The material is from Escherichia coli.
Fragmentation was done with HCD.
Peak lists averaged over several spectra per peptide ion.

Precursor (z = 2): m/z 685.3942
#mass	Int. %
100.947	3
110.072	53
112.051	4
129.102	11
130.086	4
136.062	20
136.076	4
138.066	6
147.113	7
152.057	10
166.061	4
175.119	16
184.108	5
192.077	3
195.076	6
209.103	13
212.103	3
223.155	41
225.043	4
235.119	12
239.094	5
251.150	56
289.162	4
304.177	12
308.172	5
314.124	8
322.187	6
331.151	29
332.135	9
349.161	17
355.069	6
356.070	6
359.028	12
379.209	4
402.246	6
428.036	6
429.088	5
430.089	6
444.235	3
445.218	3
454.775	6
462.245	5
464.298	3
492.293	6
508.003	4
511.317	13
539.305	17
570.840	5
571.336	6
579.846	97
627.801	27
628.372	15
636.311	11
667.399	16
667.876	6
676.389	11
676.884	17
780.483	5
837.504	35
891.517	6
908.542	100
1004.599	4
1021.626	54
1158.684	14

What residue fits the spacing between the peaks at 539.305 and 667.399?
Difference 128.094, in line with lysine (K) (residue mass 128.095).

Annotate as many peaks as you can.
175.119 is y1 | 289.162 is y2 | 402.246 is y3 | 539.305 is y4 | 667.399 is y5 | 780.483 is y6 | 837.504 is y7 | 908.542 is y8 | 454.775 is y8^2 | 1021.626 is y9 | 511.317 is y9^2 | 1158.684 is y10 | 579.846 is y10^2 | 628.372 is y11^2 | 212.103 is b2 | 349.161 is b3 | 462.245 is b4 | 891.517 is y8-NH3 | 1004.599 is y9-NH3 | 571.336 is y10-NH3^2 | 195.076 is b2-NH3 | 331.151 is b3-H2O | 332.135 is b3-NH3 | 444.235 is b4-H2O | 445.218 is b4-NH3 | 184.108 is a2 | 676.389 is precursor-H2O^2 | 676.884 is precursor-NH3^2 | 223.155 is int HL-CO | 235.119 is int PH | 251.150 is int HL | 322.187 is int HLA | 379.209 is int HLAG | 110.072 is imm. H

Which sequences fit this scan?
NPHLAGIKHLNR
Posterior probability: 0.99

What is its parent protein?
Aminodeoxychorismate lyase (pabC, P28305), residues 133 to 144.

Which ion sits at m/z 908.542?
m/z 908.542 = y8; the last 8 residues (AGIKHLNR), charge 1+.

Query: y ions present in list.
y1, y2, y3, y4, y5, y6, y7, y8, y9, y10 and y11.

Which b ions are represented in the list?
b2, b3 and b4.